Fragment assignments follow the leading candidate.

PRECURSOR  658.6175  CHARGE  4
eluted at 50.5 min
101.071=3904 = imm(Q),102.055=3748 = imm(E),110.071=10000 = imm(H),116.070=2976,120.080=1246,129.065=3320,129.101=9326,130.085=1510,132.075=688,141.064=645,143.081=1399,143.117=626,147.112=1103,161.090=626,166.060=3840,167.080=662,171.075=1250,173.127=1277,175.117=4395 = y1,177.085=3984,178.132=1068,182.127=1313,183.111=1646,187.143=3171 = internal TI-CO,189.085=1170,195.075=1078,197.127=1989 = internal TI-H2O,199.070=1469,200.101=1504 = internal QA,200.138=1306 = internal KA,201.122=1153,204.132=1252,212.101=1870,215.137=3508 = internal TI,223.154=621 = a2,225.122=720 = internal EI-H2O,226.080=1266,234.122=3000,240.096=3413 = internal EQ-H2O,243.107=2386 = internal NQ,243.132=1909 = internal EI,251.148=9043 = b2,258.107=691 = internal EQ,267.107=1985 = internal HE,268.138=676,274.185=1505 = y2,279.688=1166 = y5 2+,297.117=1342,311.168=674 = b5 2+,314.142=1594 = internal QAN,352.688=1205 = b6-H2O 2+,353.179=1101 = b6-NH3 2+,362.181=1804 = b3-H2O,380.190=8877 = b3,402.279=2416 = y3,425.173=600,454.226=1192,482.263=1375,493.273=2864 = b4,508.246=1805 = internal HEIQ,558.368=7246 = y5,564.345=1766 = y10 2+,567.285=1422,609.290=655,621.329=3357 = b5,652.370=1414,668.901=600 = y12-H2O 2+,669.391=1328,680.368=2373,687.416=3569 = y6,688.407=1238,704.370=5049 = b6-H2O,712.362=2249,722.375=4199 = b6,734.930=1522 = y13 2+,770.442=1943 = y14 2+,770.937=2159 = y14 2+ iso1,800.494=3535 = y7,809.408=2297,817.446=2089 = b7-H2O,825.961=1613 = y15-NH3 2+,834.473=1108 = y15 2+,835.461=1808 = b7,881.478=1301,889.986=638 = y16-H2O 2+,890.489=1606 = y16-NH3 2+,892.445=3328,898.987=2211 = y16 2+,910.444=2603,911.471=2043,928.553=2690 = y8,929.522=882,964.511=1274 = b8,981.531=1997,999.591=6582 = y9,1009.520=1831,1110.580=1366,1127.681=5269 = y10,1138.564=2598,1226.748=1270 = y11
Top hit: IHEIQTIEQANQVKAQLEGVKVR
Confidence: 0.99
Mods: none
Chemical formula: C114H195N35O36
Monoisotopic mass: 2630.4504 Da
Explained intensity: 62%
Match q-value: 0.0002
Observed mass: 2630.441 Da
Stretches of unproven order: I1-H2, N11-Q12, G19-V20

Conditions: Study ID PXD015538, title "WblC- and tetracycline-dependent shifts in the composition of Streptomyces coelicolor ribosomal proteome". The sample is from Streptomyces coelicolor A3(2). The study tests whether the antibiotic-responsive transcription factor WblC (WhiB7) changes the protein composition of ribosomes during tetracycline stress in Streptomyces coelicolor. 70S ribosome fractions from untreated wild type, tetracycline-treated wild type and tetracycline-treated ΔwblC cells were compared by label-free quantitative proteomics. Proteins were digested with trypsin. Instrument and fragmentation method: Q Exactive, HCD.